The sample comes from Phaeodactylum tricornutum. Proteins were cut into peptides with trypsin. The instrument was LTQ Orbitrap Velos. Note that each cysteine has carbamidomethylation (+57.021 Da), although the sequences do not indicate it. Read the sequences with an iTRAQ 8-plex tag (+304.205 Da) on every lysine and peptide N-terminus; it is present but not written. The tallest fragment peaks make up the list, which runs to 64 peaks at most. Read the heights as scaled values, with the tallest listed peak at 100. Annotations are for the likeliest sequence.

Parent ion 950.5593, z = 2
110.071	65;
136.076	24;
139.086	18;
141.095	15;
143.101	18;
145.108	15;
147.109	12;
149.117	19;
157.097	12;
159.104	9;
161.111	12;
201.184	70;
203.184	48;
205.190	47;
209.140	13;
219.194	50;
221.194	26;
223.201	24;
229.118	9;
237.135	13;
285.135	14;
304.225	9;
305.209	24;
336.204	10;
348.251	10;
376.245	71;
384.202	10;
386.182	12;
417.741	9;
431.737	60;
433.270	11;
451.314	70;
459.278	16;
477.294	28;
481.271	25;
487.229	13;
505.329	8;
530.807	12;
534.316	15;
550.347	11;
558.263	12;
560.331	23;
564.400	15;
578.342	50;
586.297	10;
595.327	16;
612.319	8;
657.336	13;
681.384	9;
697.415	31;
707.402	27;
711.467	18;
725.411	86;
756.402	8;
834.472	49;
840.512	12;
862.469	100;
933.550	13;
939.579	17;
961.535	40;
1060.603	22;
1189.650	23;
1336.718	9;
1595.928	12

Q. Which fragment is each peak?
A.
y1 +K: 451.314
y2 +I: 564.400
y3 +F: 711.467
y4 +E: 840.512
y5 +V: 939.579
b1 +A: 376.245
b2 +T: 477.294
b3 +T: 578.342
b4 +F: 725.411
b5 +H: 862.469
b5 2+: 431.737
b6 +V: 961.535
b6 2+: 481.271
b7 +V: 1060.603
b7 2+: 530.807
b8 +E: 1189.650
b8 2+: 595.327
b9 +F: 1336.718
b3-H2O: 560.331
b4-H2O: 707.402
a1: 348.251
a3: 550.347
a4: 697.415
a5: 834.472
internal-HV-CO: 209.140
internal-VE: 229.118
internal-HV: 237.135
internal-FH: 285.135
internal-HVV: 336.204
internal-FHV: 384.202
internal-TFH: 386.182
internal-TTFH: 487.229
imm(H): 110.071
whole tag: 305.209

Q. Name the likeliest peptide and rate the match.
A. ATTFHVVEFIK (firm)

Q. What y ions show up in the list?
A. y1, y2, y3, y4 and y5.

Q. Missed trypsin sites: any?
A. No, none.